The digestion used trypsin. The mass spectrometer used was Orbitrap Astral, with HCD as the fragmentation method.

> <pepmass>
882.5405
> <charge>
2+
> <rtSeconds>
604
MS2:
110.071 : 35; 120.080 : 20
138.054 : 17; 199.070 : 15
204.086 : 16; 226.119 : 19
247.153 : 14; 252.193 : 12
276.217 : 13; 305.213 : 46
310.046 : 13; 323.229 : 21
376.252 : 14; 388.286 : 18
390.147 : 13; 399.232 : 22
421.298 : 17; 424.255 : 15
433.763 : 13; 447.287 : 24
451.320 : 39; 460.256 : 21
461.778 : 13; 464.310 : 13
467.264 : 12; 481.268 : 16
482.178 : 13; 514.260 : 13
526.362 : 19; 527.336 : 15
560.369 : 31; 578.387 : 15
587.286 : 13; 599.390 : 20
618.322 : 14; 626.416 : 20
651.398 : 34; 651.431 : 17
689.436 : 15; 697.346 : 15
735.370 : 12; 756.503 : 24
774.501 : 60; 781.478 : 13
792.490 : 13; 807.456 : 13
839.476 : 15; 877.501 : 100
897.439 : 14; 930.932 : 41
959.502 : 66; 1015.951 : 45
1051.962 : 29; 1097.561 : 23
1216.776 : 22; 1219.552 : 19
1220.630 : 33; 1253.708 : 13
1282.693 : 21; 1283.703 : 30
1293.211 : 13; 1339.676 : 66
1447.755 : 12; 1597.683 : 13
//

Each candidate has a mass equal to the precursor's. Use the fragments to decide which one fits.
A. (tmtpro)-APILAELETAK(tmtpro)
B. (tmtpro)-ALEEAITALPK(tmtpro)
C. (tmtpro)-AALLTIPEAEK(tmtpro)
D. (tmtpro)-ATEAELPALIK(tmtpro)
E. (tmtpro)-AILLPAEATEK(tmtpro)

C, sequence (tmtpro)-AALLTIPEAEK(tmtpro). Matched b and y fragment ions: 2 for A, 2 for B, 7 for C, 2 for D and 2 for E.

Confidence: firm, 99%
Annotated peaks: 305.213 -> tag ion, 376.252 -> b(1), 447.287 -> b(2), 451.320 -> y(1), 560.369 -> b(3), 651.398 -> y(3), 756.503 -> b(5)-H2O, 774.501 -> b(5), 877.501 -> y(5)